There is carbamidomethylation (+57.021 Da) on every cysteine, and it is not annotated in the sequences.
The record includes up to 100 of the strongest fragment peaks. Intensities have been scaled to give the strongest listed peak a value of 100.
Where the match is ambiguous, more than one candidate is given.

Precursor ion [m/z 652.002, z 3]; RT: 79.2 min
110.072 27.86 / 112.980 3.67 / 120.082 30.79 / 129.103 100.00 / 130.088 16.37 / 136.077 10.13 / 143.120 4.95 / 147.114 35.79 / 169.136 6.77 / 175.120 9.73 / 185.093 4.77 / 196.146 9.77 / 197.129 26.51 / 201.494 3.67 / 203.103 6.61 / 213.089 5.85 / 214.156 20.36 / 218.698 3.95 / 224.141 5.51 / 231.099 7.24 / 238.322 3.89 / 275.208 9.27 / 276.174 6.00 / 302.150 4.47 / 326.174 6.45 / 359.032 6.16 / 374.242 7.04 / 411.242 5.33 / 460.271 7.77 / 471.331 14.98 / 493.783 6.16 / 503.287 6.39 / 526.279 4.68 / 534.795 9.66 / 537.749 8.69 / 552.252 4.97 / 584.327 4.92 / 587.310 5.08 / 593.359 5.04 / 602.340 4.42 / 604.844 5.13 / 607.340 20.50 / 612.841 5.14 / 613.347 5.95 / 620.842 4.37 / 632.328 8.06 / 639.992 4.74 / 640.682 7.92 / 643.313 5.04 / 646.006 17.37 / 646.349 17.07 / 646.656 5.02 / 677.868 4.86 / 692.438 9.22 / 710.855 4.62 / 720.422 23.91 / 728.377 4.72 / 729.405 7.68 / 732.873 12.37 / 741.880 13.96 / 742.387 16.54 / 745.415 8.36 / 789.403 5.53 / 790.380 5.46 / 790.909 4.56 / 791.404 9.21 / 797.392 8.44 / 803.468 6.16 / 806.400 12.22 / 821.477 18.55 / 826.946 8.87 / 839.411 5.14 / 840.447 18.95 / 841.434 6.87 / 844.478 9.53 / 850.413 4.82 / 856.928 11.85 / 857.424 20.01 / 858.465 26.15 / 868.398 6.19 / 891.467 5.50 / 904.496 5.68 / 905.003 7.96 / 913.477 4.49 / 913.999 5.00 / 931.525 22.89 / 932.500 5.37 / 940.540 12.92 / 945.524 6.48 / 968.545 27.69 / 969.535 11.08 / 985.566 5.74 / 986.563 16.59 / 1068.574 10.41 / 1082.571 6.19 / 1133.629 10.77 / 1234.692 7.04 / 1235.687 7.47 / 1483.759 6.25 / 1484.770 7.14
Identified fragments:
147.114  y1 +K
374.242  y3 +NI
503.287  y4 +E
632.328  y5 +E
745.415  y6 +I
844.478  y7 +V
931.525  y8 +S
1068.574  y9 +H
534.795  y9 2+
584.327  y10 2+ +V
612.841  y11 2+ +G
741.880  y13 2+ +E(+14.02)D
806.400  y14 2+ +E
856.928  y15 2+ +T
913.477  y16 2+ +L
129.103  y1-H2O
130.088  y1-NH3
526.279  y9-NH3 2+
732.873  y13-H2O 2+
797.392  y14-H2O 2+
224.141  b2-H2O
326.174  b3-NH3
214.156  a2
646.006  prec-H2O 3+
110.072  imm. H
613.347  y11 2+ M+1
742.387  y13 2+ M+1
857.424  y15 2+ M+1
Hits:
#1 QLTEE(+14.02)DGVHSVIEENIK (0.70)
#2 QLTEED(+14.02)GVHSVIEENIK (0.15)
#3 QLTE(+14.02)EDGVHSVIEENIK (0.05)
Positional isomers that this scan does not fully resolve.
From protein: Acetyl-CoA carboxylase 1 (ACACA, Q13085) | Residues: 2277-2293 | Precursor neutral mass: 1952.984 Da

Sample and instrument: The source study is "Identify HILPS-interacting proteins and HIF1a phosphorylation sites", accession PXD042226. This sample is of Homo sapiens origin. Sample conditions: material: RNA pull-down eluate; treatment: bait: biotinylated sense HILPS RNA. Enzyme: trypsin. Instrument used: Q Exactive. Fragmentation used: HCD.